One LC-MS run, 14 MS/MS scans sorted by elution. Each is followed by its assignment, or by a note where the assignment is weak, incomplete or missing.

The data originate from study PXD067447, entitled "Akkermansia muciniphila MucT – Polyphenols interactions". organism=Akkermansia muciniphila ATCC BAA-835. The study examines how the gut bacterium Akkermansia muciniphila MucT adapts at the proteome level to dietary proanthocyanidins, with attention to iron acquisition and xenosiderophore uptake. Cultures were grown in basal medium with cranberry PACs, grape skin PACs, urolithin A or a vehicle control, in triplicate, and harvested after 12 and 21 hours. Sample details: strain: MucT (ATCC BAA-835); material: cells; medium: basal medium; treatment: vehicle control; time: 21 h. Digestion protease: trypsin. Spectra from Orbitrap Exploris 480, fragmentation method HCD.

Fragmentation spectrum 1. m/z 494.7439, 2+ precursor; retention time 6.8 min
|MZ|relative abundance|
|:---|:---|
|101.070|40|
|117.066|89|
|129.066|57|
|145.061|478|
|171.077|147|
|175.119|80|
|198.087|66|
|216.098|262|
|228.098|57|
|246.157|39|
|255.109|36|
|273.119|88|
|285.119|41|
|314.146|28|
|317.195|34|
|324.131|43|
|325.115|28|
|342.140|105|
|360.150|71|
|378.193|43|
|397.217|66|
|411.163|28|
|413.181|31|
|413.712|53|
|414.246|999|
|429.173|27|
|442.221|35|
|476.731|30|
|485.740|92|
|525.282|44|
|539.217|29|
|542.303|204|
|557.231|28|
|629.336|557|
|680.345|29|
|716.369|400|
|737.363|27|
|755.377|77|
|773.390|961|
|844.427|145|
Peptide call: SGAGSSQPAAR
ID confidence: 0.99
Elemental formula: C38H65N15O16
Error: -0.1 ppm
Ion assignments: immonium Q 101.070, a2 117.066, GA internal 129.066, b2 145.061, y1 175.119, b3-H2O 198.087, b3 216.098, y2 246.157, b4-H2O 255.109, b4 273.119, y3 317.195, b5-H2O 342.140, b5 360.150, y8-H2O 2+ 378.193, y4-NH3 397.217, y9-H2O 2+ 413.712, y4 414.246, b6-H2O 429.173, y10-H2O 2+ 442.221, prec-H2O 2+ 485.740, y5-NH3 525.282, y5 542.303, b7-H2O 557.231, y6 629.336, y7 716.369, y8-H2O 755.377, y8 773.390, y9 844.427

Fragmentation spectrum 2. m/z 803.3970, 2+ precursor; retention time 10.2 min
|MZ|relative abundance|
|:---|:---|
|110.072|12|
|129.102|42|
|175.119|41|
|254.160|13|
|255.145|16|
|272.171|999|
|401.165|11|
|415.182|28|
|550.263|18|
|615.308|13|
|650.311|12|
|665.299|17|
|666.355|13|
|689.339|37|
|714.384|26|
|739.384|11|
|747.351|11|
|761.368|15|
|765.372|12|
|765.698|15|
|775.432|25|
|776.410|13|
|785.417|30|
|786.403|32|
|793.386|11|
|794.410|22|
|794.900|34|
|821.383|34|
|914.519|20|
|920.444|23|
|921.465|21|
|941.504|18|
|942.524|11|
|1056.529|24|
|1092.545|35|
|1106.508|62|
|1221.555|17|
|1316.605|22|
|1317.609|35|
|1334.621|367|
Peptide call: IDGEVGNKKDYDPR
ID confidence: 0.99
Elemental formula: C68H108N20O25
Error: -0.0 ppm
Ion assignments: y1 175.119, y2-H2O 254.160, y2-NH3 255.145, y2 272.171, DGEV internal 401.165, b4 415.182, y4 550.263, y12 2+ 689.339, y6 793.386, b9 941.504, b10 1056.529, y9 1092.545, b12-H2O 1316.605, b12-NH3 1317.609, b12 1334.621

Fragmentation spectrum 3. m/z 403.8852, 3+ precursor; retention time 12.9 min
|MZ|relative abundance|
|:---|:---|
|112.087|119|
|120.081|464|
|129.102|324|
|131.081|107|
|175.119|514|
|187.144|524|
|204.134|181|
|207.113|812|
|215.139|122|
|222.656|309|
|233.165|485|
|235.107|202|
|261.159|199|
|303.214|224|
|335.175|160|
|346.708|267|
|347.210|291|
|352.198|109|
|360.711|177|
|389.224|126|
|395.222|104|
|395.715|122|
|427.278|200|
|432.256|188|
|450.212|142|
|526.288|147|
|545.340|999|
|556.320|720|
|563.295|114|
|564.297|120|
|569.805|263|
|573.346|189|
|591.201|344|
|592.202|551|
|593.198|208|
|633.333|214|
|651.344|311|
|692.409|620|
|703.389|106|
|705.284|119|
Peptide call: ASYRGQVIMGK
ID confidence: 0.90
Elemental formula: C52H88N16O15S
Error: +0.2 ppm
Ion assignments: immonium R-NH3 112.087, y1-H2O 129.102, a2 131.081, y2 204.134, y3 335.175, y9 2+ 526.288, y10 2+ 569.805

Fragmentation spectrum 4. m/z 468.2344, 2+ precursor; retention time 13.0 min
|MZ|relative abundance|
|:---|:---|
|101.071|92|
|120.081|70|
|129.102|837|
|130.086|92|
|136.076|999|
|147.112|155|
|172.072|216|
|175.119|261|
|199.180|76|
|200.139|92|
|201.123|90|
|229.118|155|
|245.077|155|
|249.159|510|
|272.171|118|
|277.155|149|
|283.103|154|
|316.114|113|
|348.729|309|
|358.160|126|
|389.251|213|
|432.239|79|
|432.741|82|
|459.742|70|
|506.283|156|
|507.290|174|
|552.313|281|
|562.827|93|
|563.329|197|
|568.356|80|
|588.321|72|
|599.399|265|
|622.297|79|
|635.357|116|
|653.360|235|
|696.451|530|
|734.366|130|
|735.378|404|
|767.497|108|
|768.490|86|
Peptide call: DGQQFNVK
ID confidence: 0.90
Elemental formula: C40H62N12O14
Error: +3.6 ppm
Ion assignments: immonium Q 101.071, immonium F 120.081, y1-H2O 129.102, y1-NH3 130.086, y1 147.112, b3-H2O 283.103, y4 507.290, y5 635.357

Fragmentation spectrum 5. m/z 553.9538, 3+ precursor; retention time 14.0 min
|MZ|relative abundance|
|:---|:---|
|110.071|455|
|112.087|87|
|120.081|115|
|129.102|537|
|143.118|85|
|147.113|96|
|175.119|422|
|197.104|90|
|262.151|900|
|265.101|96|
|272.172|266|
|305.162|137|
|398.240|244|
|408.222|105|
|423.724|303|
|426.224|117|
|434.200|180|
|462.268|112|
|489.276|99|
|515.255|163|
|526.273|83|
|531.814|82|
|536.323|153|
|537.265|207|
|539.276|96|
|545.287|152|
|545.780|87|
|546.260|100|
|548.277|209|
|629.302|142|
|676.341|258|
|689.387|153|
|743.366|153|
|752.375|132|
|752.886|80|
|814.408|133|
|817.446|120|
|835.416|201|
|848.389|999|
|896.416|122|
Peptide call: RAAEGLTDSIAERDR
ID confidence: 0.60
Close rivals: none of these 0.40
Ion assignments: immonium R-NH3 112.087, y1 175.119, y7 2+ 423.724, prec-NH3 3+ 548.277, y5-NH3 629.302, b14 2+ 743.366, y14 2+ 752.375, b8 814.408

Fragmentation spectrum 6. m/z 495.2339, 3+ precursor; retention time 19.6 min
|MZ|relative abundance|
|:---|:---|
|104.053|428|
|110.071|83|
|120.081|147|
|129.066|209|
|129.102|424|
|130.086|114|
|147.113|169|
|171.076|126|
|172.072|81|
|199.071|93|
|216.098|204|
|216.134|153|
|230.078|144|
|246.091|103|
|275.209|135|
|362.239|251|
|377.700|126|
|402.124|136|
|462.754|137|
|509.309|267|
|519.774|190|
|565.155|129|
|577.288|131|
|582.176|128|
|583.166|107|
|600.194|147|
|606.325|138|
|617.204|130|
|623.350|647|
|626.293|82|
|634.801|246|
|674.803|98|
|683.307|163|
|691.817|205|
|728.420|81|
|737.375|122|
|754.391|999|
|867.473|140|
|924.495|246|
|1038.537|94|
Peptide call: TNDDNGLMNFSKK
ID confidence: 0.99
Elemental formula: C61H98N18O23S
Error: +1.7 ppm
Ion assignments: immonium M 104.053, immonium F 120.081, y1-H2O 129.102, y1-NH3 130.086, y1 147.113, NG internal 172.072, b2-NH3 199.071, b2 216.098, SK internal 216.134, ND internal 230.078, MN internal 246.091, y2 275.209, y3 362.239, y6 2+ 377.700, DDNG internal 402.124, y8 2+ 462.754, y4 509.309, y9 2+ 519.774, y10 2+ 577.288, b6-NH3 600.194, y5-NH3 606.325, y5 623.350, y11-NH3 2+ 626.293, y11 2+ 634.801, y12-NH3 2+ 683.307, y12 2+ 691.817, y6 754.391, y7 867.473, y8 924.495, y9 1038.537

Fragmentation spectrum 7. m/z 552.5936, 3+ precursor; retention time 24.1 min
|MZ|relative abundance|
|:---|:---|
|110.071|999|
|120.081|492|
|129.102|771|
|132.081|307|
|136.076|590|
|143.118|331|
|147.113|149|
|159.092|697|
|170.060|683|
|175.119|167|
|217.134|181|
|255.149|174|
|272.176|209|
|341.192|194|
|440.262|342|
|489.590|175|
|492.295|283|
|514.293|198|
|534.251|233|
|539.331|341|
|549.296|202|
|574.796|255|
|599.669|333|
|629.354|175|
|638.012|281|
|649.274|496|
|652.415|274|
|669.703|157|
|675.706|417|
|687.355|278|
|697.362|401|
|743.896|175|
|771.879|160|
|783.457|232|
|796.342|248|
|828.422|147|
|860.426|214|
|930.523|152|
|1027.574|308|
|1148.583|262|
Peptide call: GSGRPLEYFDEETR
ID confidence: 0.90
Elemental formula: C71H106N20O26
Error: +0.2 ppm
Ion assignments: immonium F 120.081, immonium Y 136.076, y1 175.119, y4 534.251, y5 649.274, b7 697.362, y6 796.342, b8 860.426
Likely co-fragmented peptide: WLDQRDKNKPFMLVVGHK (4+, m/z 553.55): y1 147.113, y3 341.192, y4 440.262, y5 539.331, y6 652.415, y7 783.457, y8 930.523, y9 1027.574

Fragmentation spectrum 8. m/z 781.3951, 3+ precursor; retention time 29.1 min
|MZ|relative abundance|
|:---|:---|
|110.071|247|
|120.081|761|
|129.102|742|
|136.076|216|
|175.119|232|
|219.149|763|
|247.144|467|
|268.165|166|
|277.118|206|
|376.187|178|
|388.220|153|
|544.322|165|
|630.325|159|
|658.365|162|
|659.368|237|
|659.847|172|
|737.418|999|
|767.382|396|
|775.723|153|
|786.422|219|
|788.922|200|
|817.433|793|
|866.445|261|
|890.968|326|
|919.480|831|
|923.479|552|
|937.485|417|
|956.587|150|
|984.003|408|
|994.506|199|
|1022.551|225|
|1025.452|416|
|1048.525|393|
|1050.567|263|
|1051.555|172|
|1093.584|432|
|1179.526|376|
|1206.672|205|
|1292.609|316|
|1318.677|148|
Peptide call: unidentified

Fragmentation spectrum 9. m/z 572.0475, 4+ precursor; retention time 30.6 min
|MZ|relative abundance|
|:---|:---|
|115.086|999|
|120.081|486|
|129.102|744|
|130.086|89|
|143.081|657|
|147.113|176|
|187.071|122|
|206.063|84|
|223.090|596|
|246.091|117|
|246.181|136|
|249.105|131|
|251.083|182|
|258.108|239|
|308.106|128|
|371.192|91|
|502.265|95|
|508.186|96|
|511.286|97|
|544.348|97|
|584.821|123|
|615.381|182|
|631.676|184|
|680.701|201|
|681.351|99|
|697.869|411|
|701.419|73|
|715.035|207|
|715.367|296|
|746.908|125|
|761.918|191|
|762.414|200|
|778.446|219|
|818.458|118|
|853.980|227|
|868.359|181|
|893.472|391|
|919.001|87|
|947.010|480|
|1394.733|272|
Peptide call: AACFGEALKPEFKDYAAQVVK
ID confidence: 0.99
Elemental formula: C105H161N25O30S
Error: +2.1 ppm
Ion assignments: a2 115.086, immonium F 120.081, y1-H2O 129.102, y1-NH3 130.086, b2 143.081, y1 147.113, GE internal 187.071, CF-CO internal 223.090, b3 246.091, y2 246.181, CF internal 251.083, GEA internal 258.108, CFG internal 308.106, GEAL internal 371.192, KPEF internal 502.265, y9 2+ 511.286, y5 544.348, y10 2+ 584.821, y6 615.381, y17 3+ 631.676, y18 3+ 680.701, y12 2+ 697.869, y19 3+ 715.035, y19 3+ isotope 715.367, y13 2+ 761.918, y13 2+ isotope 762.414, y7 778.446, y14 2+ 818.458, y15 2+ 853.980, y8 893.472, y17 2+ 947.010, y12 1394.733

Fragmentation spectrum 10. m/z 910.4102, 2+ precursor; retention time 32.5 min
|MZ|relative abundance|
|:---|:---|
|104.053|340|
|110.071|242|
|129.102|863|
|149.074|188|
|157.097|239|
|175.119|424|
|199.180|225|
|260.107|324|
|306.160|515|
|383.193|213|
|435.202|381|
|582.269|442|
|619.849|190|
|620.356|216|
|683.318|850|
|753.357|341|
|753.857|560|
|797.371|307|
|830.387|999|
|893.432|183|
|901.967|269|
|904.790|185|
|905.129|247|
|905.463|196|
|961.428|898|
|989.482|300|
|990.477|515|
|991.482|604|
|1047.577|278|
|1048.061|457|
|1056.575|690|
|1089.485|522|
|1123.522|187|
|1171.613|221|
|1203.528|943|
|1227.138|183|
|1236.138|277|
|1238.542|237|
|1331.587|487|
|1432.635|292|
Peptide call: GVSGSTQNQMFTFEMR
ID confidence: 0.99
Elemental formula: C76H118N22O26S2
Error: +1.6 ppm
Ion assignments: immonium M 104.053, a2 129.102, b2 157.097, y1 175.119, QM internal 260.107, y2 306.160, y3 435.202, y4 582.269, y5 683.318, y6 830.387, y7 961.428, y8 1089.485, y9 1203.528, b12 1238.542, y10 1331.587, y11 1432.635

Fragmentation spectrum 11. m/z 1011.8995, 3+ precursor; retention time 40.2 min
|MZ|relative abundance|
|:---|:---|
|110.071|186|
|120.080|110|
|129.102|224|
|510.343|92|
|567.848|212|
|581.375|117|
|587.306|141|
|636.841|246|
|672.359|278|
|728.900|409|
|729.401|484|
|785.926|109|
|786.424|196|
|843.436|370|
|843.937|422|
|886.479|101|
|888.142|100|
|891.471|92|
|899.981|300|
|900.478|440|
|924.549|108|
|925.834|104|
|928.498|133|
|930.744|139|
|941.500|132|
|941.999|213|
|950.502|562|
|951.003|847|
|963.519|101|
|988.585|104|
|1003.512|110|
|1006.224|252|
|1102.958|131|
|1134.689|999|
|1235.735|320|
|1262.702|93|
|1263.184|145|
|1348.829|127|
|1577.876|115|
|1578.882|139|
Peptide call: AMSKEERNKVVAINDLTPIETIAHLLK
ID confidence: 0.90
Elemental formula: C133H229N37O41S
Error: +2.4 ppm
Ion assignments: immonium H 110.071, y1-H2O 129.102, y4 510.343, y10 2+ 567.848, y5 581.375, b10 2+ 587.306, b11 2+ 636.841, b12 2+ 672.359, b13 2+ 728.900, b13 2+ isotope 729.401, b14 2+ 785.926, b14 2+ isotope 786.424, b15 2+ 843.436, b15 2+ isotope 843.937, b16-NH3 2+ 891.471, b16 2+ 899.981, b16 2+ isotope 900.478, y8 924.549, b17-H2O 2+ 941.500, b17-H2O 2+ isotope 941.999, b17 2+ 950.502, b17 2+ isotope 951.003, prec-NH3 3+ 1006.224, y10 1134.689, y11 1235.735, y12 1348.829

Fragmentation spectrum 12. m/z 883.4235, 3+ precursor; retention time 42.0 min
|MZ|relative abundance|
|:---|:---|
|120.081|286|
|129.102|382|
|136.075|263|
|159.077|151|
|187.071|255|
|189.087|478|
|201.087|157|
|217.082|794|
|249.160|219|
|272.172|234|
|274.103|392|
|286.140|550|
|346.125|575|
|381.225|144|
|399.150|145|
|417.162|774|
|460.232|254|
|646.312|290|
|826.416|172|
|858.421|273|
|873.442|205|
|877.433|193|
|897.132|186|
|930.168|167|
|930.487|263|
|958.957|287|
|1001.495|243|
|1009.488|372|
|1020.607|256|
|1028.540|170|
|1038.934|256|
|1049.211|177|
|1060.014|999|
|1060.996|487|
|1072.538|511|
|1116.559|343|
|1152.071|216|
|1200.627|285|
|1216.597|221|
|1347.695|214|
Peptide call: SEEAITTYENYFKAQNLWGMPR
ID confidence: 0.99
Elemental formula: C119H174N30O37S
Error: +4.1 ppm
Ion assignments: immonium F 120.081, immonium Y 136.075, a2 189.087, EA internal 201.087, b2 217.082, y2 272.172, b3 346.125, b4-H2O 399.150, b4 417.162, y4 460.232, y5 646.312, y7 873.442, y14 2+ 877.433, y15 2+ 958.957, y8 1001.495, y16 2+ 1009.488, y17 2+ 1060.014, y9 1072.538, y18 2+ 1116.559, y19 2+ 1152.071, y10 1200.627, y20 2+ 1216.597, y11 1347.695

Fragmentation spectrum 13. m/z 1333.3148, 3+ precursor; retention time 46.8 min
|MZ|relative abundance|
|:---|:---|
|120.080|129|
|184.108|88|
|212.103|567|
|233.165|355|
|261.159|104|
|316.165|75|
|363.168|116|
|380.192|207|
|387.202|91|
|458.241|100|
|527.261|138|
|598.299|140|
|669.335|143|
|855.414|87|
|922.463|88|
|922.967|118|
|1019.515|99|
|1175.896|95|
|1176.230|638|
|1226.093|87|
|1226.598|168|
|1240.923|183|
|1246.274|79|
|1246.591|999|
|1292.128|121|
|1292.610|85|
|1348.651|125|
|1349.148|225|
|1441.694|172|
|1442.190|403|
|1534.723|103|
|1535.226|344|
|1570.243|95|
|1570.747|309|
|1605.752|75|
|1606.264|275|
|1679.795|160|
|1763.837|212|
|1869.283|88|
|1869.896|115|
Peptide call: FIPNPAFAAWWNMGNLEGHGGPLSQQQIDKMAQMGR
ID confidence: 0.90
Elemental formula: C178H265N51O49S3
Error: +6.3 ppm
Ion assignments: immonium F 120.080, GGP internal 212.103, a2 233.165, b2 261.159, PAF internal 316.165, PNPA internal 380.192, PAFA internal 387.202, PAFAA internal 458.241, PNPAF internal 527.261, PNPAFA internal 598.299, y17 2+ 922.967, y23 2+ 1226.598, y34 3+ 1246.591, y24 2+ 1292.128, y25 2+ 1349.148, y26 2+ 1442.190, y27 2+ 1535.226, y28 2+ 1570.747, y29 2+ 1606.264, y30 2+ 1679.795, y32 2+ 1763.837

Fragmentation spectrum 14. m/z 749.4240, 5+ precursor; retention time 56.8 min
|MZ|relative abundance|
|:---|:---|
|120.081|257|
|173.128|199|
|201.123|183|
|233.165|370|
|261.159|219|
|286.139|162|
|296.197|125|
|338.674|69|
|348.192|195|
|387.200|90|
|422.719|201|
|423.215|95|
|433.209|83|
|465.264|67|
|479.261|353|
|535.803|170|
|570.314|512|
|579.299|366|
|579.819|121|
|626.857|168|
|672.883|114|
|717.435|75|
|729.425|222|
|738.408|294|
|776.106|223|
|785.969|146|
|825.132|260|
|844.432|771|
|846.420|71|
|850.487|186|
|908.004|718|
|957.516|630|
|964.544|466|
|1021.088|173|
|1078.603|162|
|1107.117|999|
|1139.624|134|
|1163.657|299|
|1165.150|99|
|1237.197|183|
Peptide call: LGAHEAPPAIISIFLGDLLDEIIEQIEKGGTKKAR
ID confidence: 0.99
Elemental formula: C169H280N44O51
Error: +4.5 ppm
Ion assignments: immonium F 120.081, IS-CO internal 173.128, IS internal 201.123, IF-CO internal 233.165, IF internal 261.159, LGD internal 286.139, b7 2+ 338.674, SIF internal 348.192, b8 2+ 387.200, b9 2+ 422.719, FLGD internal 433.209, b10 2+ 479.261, b11 2+ 535.803, b12-H2O 2+ 570.314, b13-H2O 2+ 626.857, y12 2+ 672.883, y7 717.435, y13 2+ 729.425, y20 3+ 738.408, y21 3+ 776.106, y14 2+ 785.969, y22 3+ 825.132, b9 844.432, y15 2+ 850.487, y16 2+ 908.004, b10 957.516, y17 2+ 964.544, y18 2+ 1021.088, y19 2+ 1078.603, y20 2+ 1107.117, b12-H2O 1139.624, y21 2+ 1163.657, y22 2+ 1237.197